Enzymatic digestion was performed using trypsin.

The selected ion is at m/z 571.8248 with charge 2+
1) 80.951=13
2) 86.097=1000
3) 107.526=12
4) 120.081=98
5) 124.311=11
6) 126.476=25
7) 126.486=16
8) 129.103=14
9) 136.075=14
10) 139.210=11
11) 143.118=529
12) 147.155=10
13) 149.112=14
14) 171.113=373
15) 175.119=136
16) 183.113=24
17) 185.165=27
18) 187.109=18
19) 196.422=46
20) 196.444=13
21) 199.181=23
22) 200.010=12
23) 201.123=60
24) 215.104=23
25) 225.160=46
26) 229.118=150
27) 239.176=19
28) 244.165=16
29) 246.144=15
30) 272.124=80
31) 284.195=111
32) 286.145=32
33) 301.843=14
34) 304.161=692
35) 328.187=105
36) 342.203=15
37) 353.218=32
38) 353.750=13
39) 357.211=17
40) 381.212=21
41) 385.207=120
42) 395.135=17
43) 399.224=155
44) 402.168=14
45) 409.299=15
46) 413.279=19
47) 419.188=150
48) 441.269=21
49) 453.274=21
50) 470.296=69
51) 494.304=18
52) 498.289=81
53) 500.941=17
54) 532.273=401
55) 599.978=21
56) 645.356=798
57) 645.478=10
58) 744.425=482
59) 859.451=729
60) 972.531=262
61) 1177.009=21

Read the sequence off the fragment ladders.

Neutral precursor mass: 1141.635 Da, from m/z 571.8248 at charge 2+.

Stepping through the y ions from the C-terminus, beginning from water plus a proton (19.018):
y1 175.119: +156.101 = R
y2 304.161: +129.042 = E
y3 419.188: +115.027 = D
y4 532.273: +113.085 = L/I
y5 645.356: +113.083 = L/I
y6 744.425: +99.069 = V
y7 859.451: +115.026 = D
y8 972.531: +113.080 = L/I
The whole peptide (MH+) lies 170.11 above the last y ion, matching possibly A + V, or G + L/I

Reading the b ions from the N-terminus, with a proton (1.007) as the start:
b2 171.113: +170.106 = possibly A + V, or G + L/I
b3 284.195: +113.082 = L/I
b4 399.224: +115.029 = D
b5 498.289: +99.065 = V

That gives (170.106 Da)LDVLLDER; these steps do not settle the rest. Each L may be isoleucine.

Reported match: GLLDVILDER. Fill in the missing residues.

170.106 Da is GL, whose residues add up to 170.106.
Calculated mass 1141.634 Da; observed 1141.635 Da.

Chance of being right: 99%
Annotation: y1 (175.119), y2 (304.161), y3 (419.188), y4 (532.273), y5 (645.356), y6 (744.425), y7 (859.451), y8 (972.531), b2 (171.113), b3 (284.195), b4 (399.224), b5 (498.289), b4-H2O (381.212), a2 (143.118), a5 (470.296), internal DV-CO (187.109), internal LD-CO (201.123), internal DV (215.104), internal LD (229.118), internal LDV (328.187), internal LLD (342.203), internal LLDV (441.269), imm L/I (86.097)